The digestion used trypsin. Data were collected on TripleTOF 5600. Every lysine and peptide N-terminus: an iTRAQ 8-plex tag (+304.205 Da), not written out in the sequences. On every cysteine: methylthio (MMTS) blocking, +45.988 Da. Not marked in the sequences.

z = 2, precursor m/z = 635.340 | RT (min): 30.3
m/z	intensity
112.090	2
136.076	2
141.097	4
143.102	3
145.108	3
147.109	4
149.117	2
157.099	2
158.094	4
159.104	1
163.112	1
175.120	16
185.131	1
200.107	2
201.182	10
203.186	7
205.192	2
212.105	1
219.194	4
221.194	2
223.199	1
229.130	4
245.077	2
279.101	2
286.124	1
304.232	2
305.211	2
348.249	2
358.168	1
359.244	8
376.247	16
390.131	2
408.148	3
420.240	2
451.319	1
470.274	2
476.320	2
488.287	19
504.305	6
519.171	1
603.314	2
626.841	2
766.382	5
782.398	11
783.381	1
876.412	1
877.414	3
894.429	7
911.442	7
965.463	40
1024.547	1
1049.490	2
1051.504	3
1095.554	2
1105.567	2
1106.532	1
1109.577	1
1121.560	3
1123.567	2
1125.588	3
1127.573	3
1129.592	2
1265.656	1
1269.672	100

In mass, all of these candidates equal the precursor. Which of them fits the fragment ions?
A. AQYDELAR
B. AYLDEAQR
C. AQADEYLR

AQYDELAR, choice A.

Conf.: 99%
Peak labels:
m/z 136.076: immonium Y
m/z 158.094: y1-NH3+
m/z 175.120: y1+
m/z 229.130: y2-NH3+
m/z 305.211: tag ion
m/z 348.249: a1+
m/z 359.244: y3+
m/z 376.247: b1+
m/z 470.274: y4-H2O+
m/z 476.320: a2+
m/z 488.287: y4+
m/z 504.305: b2+
m/z 603.314: y5+
m/z 766.382: y6+
m/z 782.398: b4+
m/z 876.412: y7-H2O+
m/z 877.414: y7-NH3+
m/z 894.429: y7+
m/z 911.442: b5+
m/z 1095.554: b7+
m/z 1269.672: precursor+